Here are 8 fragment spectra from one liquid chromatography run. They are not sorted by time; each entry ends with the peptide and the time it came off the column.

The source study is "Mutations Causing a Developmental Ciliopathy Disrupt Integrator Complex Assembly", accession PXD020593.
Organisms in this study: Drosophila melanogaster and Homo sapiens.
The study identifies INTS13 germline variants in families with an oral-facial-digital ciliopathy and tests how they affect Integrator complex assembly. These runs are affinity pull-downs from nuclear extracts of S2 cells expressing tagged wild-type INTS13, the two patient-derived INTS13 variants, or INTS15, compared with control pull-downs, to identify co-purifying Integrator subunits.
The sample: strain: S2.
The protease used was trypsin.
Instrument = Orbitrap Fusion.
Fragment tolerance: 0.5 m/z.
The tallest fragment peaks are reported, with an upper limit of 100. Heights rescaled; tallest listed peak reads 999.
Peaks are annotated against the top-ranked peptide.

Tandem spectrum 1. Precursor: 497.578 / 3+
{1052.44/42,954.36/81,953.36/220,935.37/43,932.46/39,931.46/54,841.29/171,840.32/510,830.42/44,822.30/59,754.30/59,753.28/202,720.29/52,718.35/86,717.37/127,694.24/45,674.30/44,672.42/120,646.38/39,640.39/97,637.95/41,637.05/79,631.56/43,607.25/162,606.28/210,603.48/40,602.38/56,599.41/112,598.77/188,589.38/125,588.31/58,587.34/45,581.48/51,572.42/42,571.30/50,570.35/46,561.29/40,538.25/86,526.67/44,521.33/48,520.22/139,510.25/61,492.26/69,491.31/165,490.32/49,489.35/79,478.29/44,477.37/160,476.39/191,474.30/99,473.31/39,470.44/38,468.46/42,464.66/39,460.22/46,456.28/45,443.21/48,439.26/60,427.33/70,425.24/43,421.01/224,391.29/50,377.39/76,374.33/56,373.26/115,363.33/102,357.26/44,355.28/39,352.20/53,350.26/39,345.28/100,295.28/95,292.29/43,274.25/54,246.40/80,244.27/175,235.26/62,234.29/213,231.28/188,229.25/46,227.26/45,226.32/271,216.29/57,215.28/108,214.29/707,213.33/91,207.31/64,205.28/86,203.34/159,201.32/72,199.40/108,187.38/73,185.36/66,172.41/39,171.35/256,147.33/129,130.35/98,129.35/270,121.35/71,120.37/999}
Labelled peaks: {"Imm-F": 120.37, "y(1)": 147.33, "y(2)": 234.29, "b(2)": 295.28, "b(3)": 352.20, "y(3)": 363.33, "y(6) 2+": 377.39, "y(7) 2+ or b(4)-H2O": 421.01, "b(4)": 439.26, "y(4)-NH3": 474.30, "y(4)": 491.31, "y(4) 13C": 492.26, "b(5)-H2O": 520.22, "b(5)-H2O 13C": 521.33, "b(5)": 538.25, "y(10) 2+": 570.35, "y(5)-H2O": 588.31, "y(11) 2+": 598.77, "y(5)": 606.28, "y(12) 2+": 672.42, "y(6)": 753.28, "y(6) 13C": 754.30, "y(7)": 840.32, "y(7) 13C": 841.29, "y(8)": 953.36, "y(8) 13C": 954.36, "y(9)": 1052.44}
Putative peptide: FM[Oxidation]GSVLSFDKESK (very strong)
RT (min): 18.1

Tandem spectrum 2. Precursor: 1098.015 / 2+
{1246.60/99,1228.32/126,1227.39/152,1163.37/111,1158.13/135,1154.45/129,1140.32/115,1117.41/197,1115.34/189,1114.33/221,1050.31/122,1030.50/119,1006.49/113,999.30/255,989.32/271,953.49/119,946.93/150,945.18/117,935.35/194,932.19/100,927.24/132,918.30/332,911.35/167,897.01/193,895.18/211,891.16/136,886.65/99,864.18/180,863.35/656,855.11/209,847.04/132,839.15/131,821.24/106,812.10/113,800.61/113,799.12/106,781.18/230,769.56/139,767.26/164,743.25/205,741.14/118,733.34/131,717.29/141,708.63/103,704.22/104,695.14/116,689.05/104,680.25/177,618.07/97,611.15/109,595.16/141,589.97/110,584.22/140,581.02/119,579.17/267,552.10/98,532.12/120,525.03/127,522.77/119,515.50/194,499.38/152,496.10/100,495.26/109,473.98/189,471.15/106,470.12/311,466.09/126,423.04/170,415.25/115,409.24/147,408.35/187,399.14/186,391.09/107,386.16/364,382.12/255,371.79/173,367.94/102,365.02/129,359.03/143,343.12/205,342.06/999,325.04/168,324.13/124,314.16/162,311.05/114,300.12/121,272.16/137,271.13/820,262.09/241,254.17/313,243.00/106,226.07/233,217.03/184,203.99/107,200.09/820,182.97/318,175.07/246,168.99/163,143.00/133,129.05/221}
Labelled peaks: {"y(1)": 175.07, "b(2)-NH3": 182.97, "b(2)": 200.09, "a(3)": 243.00, "b(3)-NH3": 254.17, "b(3)": 271.13, "a(4)": 314.16, "b(4)-H2O": 324.13, "b(4)-NH3": 325.04, "b(4)": 342.06, "y(3)": 423.04, "b(5)": 470.12, "b(5) 13C": 471.15, "y(5)": 579.17, "y(6)": 680.25, "b(7)": 695.14, "y(7)": 781.18, "b(8)": 855.11, "y(15) 2+": 863.35, "y(16)-H2O 2+": 918.30, "y(9)": 999.30, "y(10)": 1114.33, "y(10) 13C": 1115.34, "y(11)": 1227.39, "y(11) 13C": 1228.32}
Putative peptide: AQAAQPQC[Carbamidomethyl]IIDSMTTGVM[Oxidation]TR (very strong)
RT (min): 25.9

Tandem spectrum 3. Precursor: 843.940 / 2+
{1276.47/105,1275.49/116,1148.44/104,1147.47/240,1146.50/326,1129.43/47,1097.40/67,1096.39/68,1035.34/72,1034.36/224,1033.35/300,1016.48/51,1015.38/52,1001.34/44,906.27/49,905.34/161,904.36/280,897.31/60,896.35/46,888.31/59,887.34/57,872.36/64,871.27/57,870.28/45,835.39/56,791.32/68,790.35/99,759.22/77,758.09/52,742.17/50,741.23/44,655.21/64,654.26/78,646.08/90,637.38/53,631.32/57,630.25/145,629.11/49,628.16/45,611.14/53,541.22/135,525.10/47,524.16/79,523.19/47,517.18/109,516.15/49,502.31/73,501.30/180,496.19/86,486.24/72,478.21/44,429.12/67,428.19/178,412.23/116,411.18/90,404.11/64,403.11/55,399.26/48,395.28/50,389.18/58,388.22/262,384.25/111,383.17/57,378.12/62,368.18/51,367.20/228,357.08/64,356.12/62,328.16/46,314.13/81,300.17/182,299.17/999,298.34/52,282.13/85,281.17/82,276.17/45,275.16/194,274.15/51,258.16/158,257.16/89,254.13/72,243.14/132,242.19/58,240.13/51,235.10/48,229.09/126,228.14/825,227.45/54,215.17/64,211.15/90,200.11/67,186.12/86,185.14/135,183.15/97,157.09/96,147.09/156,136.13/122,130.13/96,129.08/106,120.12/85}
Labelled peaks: {"y(1)-H2O": 129.08, "y(1)": 147.09, "a(2)": 200.11, "b(2)-NH3": 211.15, "b(2)": 228.14, "y(2)-H2O": 257.16, "y(2)-NH3": 258.16, "y(2)": 275.16, "b(3)-H2O": 281.17, "b(3)-NH3": 282.13, "b(3)": 299.17, "a(4)": 384.25, "y(3)": 388.22, "y(3) 13C": 389.18, "b(4)-NH3": 395.28, "b(4)": 412.23, "y(4)": 501.30, "y(4) 13C": 502.31, "y(8) 2+": 517.18, "b(5)-H2O": 523.19, "b(5)-NH3": 524.16, "b(5)": 541.22, "y(5)": 630.25, "y(5) 13C": 631.32, "b(6)-NH3": 637.38, "b(6)": 654.26, "y(6)": 790.35, "y(7)-NH3": 887.34, "y(7)": 904.36, "y(7) 13C": 905.34, "y(8)-H2O": 1015.38, "y(8)": 1033.35, "y(8) 13C": 1034.36, "y(9)-NH3": 1129.43, "y(9)": 1146.50, "y(9) 13C": 1147.47, "y(10)": 1275.49, "y(10) 13C": 1276.47}
Putative peptide: LNALELENC[Carbamidomethyl]ELLQK (very strong)
RT (min): 26.4

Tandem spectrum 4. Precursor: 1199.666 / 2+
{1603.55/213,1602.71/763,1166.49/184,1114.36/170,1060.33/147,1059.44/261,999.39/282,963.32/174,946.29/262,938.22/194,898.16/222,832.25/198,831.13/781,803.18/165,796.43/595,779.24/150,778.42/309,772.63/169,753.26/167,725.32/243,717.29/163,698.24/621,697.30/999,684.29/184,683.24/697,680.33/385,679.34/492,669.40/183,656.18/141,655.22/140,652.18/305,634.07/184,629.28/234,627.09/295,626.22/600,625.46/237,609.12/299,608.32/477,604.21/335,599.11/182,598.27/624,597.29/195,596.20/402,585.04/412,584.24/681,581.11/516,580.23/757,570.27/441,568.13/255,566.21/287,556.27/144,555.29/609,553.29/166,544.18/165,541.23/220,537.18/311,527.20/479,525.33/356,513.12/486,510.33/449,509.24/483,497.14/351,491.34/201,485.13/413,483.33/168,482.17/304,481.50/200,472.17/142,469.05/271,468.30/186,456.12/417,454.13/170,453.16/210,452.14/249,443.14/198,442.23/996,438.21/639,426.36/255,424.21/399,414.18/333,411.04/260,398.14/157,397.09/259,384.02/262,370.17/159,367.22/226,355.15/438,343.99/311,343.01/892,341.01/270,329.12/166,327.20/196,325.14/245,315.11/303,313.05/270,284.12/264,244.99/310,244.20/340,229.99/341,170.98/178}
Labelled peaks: {"a(3)": 244.20, "b(4)": 329.12, "a(5)": 414.18, "b(5)-H2O": 424.21, "b(5)": 442.23, "b(5) 13C": 443.14, "a(6)": 527.20, "b(6)-H2O": 537.18, "b(6)": 555.29, "b(6) 13C": 556.27, "a(7)": 598.27, "y(5)": 604.21, "b(7)-H2O": 608.32, "b(7)": 626.22, "b(7) 13C": 627.09, "a(8)": 669.40, "b(8)-H2O": 679.34, "b(8)": 697.30, "y(6)": 717.29, "y(13) 2+": 753.26, "b(9)-H2O": 778.42, "b(9)-H2O 13C": 779.24, "b(9)": 796.43, "y(8)": 946.29, "y(9)": 1059.44, "y(9) 13C": 1060.33, "y(14)": 1602.71, "y(14) 13C": 1603.55}
Putative peptide: VTAGLIAAVPFVAEIDNLLESQK (very strong)
RT (min): 43.6

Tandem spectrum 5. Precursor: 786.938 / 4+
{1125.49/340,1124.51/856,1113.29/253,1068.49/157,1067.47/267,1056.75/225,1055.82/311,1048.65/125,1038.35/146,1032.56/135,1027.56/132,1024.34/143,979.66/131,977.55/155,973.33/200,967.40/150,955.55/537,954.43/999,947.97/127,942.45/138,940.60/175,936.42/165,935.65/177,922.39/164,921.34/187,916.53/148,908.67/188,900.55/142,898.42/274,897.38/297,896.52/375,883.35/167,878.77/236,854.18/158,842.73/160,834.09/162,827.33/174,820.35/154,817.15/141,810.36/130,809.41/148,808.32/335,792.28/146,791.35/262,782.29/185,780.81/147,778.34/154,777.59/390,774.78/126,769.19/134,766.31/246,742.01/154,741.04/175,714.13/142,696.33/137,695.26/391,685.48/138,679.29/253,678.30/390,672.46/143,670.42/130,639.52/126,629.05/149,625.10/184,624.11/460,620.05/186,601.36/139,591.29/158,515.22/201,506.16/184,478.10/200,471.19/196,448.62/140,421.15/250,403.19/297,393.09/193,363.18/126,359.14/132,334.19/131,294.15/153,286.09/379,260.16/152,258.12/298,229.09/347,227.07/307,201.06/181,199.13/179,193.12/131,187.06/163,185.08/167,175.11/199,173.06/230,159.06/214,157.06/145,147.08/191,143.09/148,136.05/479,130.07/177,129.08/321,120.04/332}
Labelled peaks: {"Imm-F": 120.04, "y(1)-H2O": 129.08, "y(1)": 147.08, "y(2)": 294.15, "y(6)": 624.11, "y(6) 13C": 625.10, "y(7)": 695.26, "y(7) 13C": 696.33, "y(8)": 808.32, "b(8)": 827.33, "y(9)": 921.34, "b(17) 2+": 935.65, "b(9)": 940.60, "y(19) 2+ or y(28) 3+": 973.33, "b(19) 2+": 1027.56, "b(20) 2+": 1055.82}
Putative peptide: KVAEVATQLFITNDKPNIAGLILAGSADFK (very strong)
RT (min): 33.4

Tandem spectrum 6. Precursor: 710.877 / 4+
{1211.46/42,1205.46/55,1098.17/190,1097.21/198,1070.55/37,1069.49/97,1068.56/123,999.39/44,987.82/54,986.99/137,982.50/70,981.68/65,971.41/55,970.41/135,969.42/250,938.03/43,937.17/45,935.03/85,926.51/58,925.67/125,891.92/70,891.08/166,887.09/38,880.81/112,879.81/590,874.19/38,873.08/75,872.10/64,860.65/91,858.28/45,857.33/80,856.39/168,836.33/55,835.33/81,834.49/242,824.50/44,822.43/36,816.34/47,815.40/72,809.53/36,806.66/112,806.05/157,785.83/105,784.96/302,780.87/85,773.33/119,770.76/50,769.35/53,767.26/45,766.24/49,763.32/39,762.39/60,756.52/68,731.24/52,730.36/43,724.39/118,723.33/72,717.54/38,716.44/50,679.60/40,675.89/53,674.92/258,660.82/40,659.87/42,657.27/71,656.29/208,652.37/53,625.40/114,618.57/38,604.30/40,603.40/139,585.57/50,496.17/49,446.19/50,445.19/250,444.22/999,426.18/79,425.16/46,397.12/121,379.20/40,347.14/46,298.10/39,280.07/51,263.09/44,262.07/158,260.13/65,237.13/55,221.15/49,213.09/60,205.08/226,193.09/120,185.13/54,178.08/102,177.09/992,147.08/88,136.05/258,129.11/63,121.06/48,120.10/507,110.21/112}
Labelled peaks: {"Imm-F": 120.10, "Imm-Y": 136.05, "y(1)": 147.08, "a(2)": 177.09, "b(2)": 205.08, "y(2)": 260.13, "b(3)": 262.07, "y(3)": 347.14, "a(4)": 397.12, "b(4)": 425.16, "y(4)-H2O": 426.18, "y(4)": 444.22, "y(4) 13C": 445.19, "y(11) 2+": 603.40, "y(6)": 656.29, "y(6) 13C": 657.27, "y(12) 2+": 659.87, "y(13) 2+": 716.44, "b(7)": 766.24, "y(7)": 769.35, "y(20) 3+": 773.33, "y(21) 3+": 806.05, "y(8)": 856.39, "y(8) 13C": 857.33, "y(22) 3+": 860.65, "y(23) 3+": 879.81, "y(9)": 969.42, "y(9) 13C": 970.41, "y(10)": 1068.56, "y(10) 13C": 1069.49}
Putative peptide: GFGYVELENREDLIHVLSLPDPSIK (very strong)
RT (min): 32.9

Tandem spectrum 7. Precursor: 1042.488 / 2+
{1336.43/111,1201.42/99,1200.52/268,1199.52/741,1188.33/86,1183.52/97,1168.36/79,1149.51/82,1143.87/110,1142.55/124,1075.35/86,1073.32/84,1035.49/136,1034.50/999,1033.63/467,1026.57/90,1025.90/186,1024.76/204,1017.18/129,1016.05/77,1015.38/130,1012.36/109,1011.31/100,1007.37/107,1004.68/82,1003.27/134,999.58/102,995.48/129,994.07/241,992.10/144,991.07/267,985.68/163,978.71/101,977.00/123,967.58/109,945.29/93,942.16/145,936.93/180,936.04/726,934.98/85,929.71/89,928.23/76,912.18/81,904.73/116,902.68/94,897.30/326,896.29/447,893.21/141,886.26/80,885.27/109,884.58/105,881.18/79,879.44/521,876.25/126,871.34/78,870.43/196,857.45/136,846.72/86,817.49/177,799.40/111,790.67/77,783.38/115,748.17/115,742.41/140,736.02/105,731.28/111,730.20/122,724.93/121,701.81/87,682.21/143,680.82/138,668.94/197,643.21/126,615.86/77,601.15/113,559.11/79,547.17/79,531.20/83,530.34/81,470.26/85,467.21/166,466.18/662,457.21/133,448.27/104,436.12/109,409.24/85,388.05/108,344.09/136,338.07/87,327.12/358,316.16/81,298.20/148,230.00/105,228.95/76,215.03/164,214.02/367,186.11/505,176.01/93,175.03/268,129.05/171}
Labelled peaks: {"y(1)": 175.03, "a(2)": 186.11, "b(2)": 214.02, "b(3)": 327.12, "y(2)": 338.07, "y(3)": 466.18, "y(3) 13C": 467.21, "b(5)": 601.15, "y(11) 2+": 668.94, "y(5)": 682.21, "b(6)-H2O": 730.20, "y(12) 2+": 742.41, "b(6)": 748.17, "y(6)": 783.38, "y(13) 2+": 799.40, "y(14) 2+": 879.44, "b(7)": 885.27, "y(7)": 896.29, "y(7) 13C": 897.30, "y(15) 2+": 936.04, "y(8)": 1011.31, "precursor-H2O 2+": 1033.63, "b(9)": 1073.32, "y(9)": 1142.55, "b(10)": 1188.33, "y(10)": 1199.52, "y(10) 13C": 1200.52, "y(11)": 1336.43}
Putative peptide: NVLC[Carbamidomethyl]NFHGMDLTTDKYR (very strong)
RT (min): 21.1

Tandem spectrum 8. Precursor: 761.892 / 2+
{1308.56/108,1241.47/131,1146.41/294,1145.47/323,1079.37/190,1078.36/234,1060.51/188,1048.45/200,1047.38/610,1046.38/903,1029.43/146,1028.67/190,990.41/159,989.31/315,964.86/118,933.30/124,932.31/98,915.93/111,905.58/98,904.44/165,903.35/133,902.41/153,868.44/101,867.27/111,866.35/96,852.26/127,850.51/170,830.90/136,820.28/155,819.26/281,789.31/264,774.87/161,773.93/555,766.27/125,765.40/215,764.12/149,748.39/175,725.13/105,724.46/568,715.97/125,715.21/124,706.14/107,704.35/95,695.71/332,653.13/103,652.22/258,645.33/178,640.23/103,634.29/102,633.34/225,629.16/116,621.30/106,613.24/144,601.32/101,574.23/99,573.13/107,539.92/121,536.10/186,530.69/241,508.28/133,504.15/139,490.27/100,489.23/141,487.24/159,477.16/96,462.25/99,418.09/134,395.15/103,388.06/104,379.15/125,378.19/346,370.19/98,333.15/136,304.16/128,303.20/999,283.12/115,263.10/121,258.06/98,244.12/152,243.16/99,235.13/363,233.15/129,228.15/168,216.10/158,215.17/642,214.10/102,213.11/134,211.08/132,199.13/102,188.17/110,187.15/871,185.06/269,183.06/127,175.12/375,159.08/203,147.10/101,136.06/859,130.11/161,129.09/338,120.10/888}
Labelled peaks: {"Imm-Y": 136.06, "y(1)": 175.12, "a(2)": 187.15, "b(2)": 215.17, "b(3)": 378.19, "b(3) 13C": 379.15, "b(4)": 477.16, "y(4)-NH3": 487.24, "y(4)": 504.15, "b(6)-H2O or y(11) 2+": 573.13, "y(5)": 633.34, "y(5) 13C": 634.29, "b(7)": 704.35, "y(6)": 748.39, "y(7)": 819.26, "y(7) 13C": 820.28, "y(8)": 932.31, "y(9)": 989.31, "y(9) 13C": 990.41, "y(10)": 1046.38, "y(10) 13C": 1047.38, "y(11)": 1145.47, "y(11) 13C": 1146.41, "y(12)": 1308.56}
Putative peptide: TIYVGGLADEVTER (very strong)
RT (min): 24.2